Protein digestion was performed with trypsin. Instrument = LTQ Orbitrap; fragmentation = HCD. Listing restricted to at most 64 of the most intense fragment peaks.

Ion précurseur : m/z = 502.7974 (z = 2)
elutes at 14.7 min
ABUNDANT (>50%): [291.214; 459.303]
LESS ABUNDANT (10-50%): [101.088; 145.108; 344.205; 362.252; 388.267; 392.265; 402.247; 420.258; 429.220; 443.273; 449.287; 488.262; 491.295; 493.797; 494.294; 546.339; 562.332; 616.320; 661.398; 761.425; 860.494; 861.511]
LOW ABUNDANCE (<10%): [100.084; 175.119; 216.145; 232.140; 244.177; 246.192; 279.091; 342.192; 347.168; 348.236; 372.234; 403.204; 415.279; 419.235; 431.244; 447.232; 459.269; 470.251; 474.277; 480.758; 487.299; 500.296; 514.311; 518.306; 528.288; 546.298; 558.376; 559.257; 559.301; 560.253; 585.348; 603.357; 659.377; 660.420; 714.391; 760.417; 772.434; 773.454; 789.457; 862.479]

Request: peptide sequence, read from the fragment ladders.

The precursor has m/z 502.7974 and charge 2+, which gives a neutral mass of 1003.580 Da.

y series from the C-terminal end, starting value H2O + H+ (19.018):
y1 291.214: +272.196 = K(+144.10)
y2 420.258: +129.044 = E
y3 491.295: +71.037 = A
y4 562.332: +71.037 = A
y5 661.398: +99.066 = V
y6 789.457: +128.059 = Q
Intact peptide (MH+) less the final y ion: 215.13 = A with the terminal +144.10

Reading the b ions from the N-terminus, with a proton (1.007) as the start:
b1 216.145: +215.138 = A with the terminal +144.10
b2 344.205: +128.060 = Q
b3 443.273: +99.068 = V
b4 514.311: +71.038 = A
b5 585.348: +71.037 = A
b6 714.391: +129.043 = E
End of the b ladder to MH+ - H2O: 272.19 = K(+144.10)

The peptide in the match is [+144.1021]-AQVAAEK[+144.1021], at 1003.591 Da by calculation.

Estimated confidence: 90%
Peak assignments:
145.11 → whole tag
216.15 → b1
291.21 → y1
344.21 → b2
402.25 → y2-H2O
415.28 → a3
420.26 → y2
443.27 → b3
491.30 → y3
493.80 → prec-H2O 2+
494.29 → prec-NH3 2+
514.31 → b4
562.33 → y4
585.35 → b5
661.40 → y5
714.39 → b6
772.43 → y6-NH3
789.46 → y6